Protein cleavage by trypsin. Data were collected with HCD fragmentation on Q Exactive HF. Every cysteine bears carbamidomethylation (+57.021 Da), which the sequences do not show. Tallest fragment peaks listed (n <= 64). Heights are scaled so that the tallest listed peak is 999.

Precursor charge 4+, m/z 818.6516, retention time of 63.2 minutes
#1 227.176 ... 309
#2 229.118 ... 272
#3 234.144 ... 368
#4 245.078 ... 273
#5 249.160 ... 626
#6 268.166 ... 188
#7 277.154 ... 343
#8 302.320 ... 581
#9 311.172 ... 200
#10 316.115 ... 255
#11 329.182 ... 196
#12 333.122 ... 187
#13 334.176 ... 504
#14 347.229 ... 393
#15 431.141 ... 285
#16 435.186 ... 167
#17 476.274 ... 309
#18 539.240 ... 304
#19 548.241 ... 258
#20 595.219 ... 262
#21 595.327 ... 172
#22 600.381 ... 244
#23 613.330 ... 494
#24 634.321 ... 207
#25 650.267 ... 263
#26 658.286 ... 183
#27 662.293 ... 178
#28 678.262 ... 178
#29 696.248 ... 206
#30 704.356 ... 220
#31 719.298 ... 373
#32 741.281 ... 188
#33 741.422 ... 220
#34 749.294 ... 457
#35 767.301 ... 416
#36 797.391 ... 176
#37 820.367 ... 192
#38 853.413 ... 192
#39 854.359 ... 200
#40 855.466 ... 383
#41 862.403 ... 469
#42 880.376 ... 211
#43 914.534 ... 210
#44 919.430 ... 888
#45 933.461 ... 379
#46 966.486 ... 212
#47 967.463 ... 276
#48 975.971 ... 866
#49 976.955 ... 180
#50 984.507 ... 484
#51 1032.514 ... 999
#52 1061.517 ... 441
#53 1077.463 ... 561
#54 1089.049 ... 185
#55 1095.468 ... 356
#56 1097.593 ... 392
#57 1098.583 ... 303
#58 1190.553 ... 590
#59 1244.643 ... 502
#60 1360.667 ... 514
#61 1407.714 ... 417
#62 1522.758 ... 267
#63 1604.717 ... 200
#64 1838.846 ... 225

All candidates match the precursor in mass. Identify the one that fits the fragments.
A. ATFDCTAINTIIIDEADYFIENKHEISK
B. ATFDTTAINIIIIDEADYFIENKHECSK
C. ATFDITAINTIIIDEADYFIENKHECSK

Answer A: ATFDCTAINTIIIDEADYFIENKHEISK. b and y ions matched: 22 for A, 2 for B and 2 for C.

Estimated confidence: near certain, 99%
Identified fragments: 234.144 [y2] | 347.229 [y3] | 476.274 [y4] | 613.330 [y5] | 741.422 [y6] | 855.466 [y7] | 984.507 [y8] | 1097.593 [y9] | 1244.643 [y10] | 1407.714 [y11] | 704.356 [y11++] | 1522.758 [y12] | 797.391 [y13++] | 919.430 [y15++] | 975.971 [y16++] | 1032.514 [y17++] | 1089.049 [y18++] | 435.186 [b4] | 595.219 [b5] | 767.301 [b7] | 880.376 [b8] | 1095.468 [b10] | 595.327 [y5-H2O] | 966.486 [y8-H2O] | 853.413 [y14-NH3++] | 967.463 [y16-NH3++] | 678.262 [b6-H2O] | 749.294 [b7-H2O] | 1077.463 [b10-H2O] | 1190.553 [b11-H2O] | 227.176 [int. II] | 229.118 [int. ID] | 245.078 [int. DE] | 311.172 [int. INT-H2O] | 316.115 [int. DEA] | 329.182 [int. INT] | 333.122 [int. CTA] | 431.141 [int. DEAD]